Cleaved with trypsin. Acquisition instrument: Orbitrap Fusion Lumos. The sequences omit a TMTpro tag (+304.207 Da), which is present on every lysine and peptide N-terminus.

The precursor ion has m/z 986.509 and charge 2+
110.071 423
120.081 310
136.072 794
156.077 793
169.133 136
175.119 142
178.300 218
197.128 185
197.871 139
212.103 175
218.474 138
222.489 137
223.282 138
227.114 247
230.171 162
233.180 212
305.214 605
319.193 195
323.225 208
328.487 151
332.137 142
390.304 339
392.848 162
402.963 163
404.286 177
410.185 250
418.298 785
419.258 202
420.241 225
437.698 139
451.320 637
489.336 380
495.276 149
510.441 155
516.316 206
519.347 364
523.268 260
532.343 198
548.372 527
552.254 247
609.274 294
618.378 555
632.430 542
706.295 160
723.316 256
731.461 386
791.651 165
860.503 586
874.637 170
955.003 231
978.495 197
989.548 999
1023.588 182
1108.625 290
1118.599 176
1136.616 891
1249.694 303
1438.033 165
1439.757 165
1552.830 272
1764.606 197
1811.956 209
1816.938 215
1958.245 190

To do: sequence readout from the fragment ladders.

The precursor ion at m/z 986.509 carries charge 2+, so its neutral mass is 1971.003 Da.

The y ladder begins at 19.018 (water plus a proton) and is read from the C-terminus:
y1 156.077: +137.059 = H
y2 227.114: +71.037 = A
y ion 552.254: +325.140 = an unread stretch
y ion 609.274: +57.020 = G
y ion 723.316: +114.042 = N
Step from the last y ion to MH+: 1248.69 = an unread stretch

Stepping through the b ions from the N-terminus, beginning from a proton (1.007):
b1 418.298: +417.291 = L/I with the terminal +304.21
b2 489.336: +71.038 = A
b3 618.378: +129.042 = E
b4 731.461: +113.083 = L/I
b5 860.503: +129.042 = E
b6 989.548: +129.045 = E
b7 1136.616: +147.068 = F
b8 1249.694: +113.078 = L/I
b ion 1816.938: +567.244 = an unread stretch
Taking water and the last b ion from MH+ leaves 137.06 = H

Partial sequence: LAELEEFLNG<325.140>AH. Leu and Ile weigh the same, so both are written L.

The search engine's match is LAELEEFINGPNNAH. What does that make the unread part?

- PNN: calculated 325.139, observed 325.140
Peptide mass: 1971.002 Da (calculated).

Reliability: 99%
Peaks accounted for:
156.08  y1
227.11  y2
552.25  y5
609.27  y6
723.32  y7
418.30  b1
489.34  b2
618.38  b3
731.46  b4
860.50  b5
989.55  b6
1136.62  b7
1249.69  b8
1816.94  b14
706.30  y7-17
1118.60  b7-18
390.30  a1
1108.63  a7
212.10  int PN
110.07  imm H
120.08  imm F
305.21  tag ion